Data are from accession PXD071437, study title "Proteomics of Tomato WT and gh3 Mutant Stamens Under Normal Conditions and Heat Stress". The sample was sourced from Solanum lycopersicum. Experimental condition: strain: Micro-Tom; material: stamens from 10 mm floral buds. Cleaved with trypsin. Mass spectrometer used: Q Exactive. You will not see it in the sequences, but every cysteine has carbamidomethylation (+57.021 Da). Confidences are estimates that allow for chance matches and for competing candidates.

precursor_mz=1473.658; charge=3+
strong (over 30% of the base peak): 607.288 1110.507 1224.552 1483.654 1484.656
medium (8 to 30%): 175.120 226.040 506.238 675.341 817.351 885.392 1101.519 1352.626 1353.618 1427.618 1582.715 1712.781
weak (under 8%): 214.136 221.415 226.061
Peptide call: TFQGAAVEESVPNFDSQQYYSTMQQVMQNPQFMTMAER
Conf.: probable, 90%
Mods: none
Cleavages seen: 10 of 37
Species: Solanum lycopersicum
Order not fixed by the main ion series: T1-V7, E8-Q25, P30-Q31, F32-M33, M35-E37
Labelled peaks: 175.120 [y_1], 506.238 [y_4], 607.288 [y_5], 885.392 [y_7], 1110.507 [y_9], 1224.552 [y_10], 1352.626 [y_11], 1483.654 [y_12], 1582.715 [y_13], 675.341 [b_7], 1101.519 [b_11-H2O], 1353.618 [y_11 isotope], 1484.656 [y_12 isotope]